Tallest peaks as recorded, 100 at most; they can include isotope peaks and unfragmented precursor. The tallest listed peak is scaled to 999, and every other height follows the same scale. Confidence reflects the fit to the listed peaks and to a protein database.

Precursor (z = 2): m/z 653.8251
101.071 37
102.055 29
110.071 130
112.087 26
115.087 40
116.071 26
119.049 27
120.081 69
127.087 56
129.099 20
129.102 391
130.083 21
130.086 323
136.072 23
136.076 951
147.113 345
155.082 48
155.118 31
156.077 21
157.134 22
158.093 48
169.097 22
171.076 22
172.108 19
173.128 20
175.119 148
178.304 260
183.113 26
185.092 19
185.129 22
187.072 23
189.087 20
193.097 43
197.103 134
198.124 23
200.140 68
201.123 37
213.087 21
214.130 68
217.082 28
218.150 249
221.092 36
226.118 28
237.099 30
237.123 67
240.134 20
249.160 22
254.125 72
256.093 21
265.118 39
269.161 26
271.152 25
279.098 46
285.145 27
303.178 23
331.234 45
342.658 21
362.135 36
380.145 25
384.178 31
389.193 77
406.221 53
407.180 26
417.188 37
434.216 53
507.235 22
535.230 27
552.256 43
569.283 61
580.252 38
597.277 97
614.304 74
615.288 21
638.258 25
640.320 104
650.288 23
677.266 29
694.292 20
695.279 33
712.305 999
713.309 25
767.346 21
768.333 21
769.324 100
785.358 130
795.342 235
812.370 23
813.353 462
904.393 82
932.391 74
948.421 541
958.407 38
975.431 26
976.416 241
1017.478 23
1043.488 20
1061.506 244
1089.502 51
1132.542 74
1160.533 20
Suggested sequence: GRGYYDTYLAK
Certainty: confident, 99%
Mods: none
Formula: C60H87N15O18
Theoretical neutral mass: 1305.6354 Da
Precursor mass error: +0.2 ppm
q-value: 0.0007
From protein: 5-formyltetrahydrofolate cyclo-ligase (O3P69_005631, A0AAW0U9N3)
Residues: 44-54
Organism: Scylla paramamosain
Precursor neutral mass: 1305.636 Da
Interpreted peaks: 112.087: imm R-NH3, 129.102: y1-H2O, 130.086: y1-NH3, 136.076: imm Y, 147.113: y1, 157.134: internal LA-CO, 185.129: internal LA, 189.087: internal DT-CO, 193.097: internal GY-CO, 197.103: b2-NH3, 200.140: y2-H2O, 201.123: y2-NH3, 214.130: b2, 217.082: internal DT, 218.150: y2, 221.092: internal GY, 237.123: internal TY-CO, 254.125: b3-NH3, 265.118: internal TY, 271.152: b3, 279.098: internal YD, 331.234: y3, 362.135: internal YDT-H2O, 380.145: internal YDT, 406.221: a4, 407.180: b7(2+), 417.188: b4-NH3, 434.216: b4, 569.283: a5, 580.252: b5-NH3, 597.277: b5, 694.292: b6-H2O, 695.279: b6-NH3, 712.305: b6, 713.309: b6 M+1, 785.358: a7, 795.342: b7-H2O, 813.353: b7, 948.421: a8, 958.407: b8-H2O, 976.416: b8, 1061.506: a9, 1089.502: b9, 1132.542: a10, 1160.533: b10

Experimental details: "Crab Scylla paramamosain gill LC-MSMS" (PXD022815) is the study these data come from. The sample under study is from Scylla paramamosain. Proteins were digested with trypsin. Tandem mass spectra were obtained on Orbitrap Fusion Lumos by means of HCD fragmentation.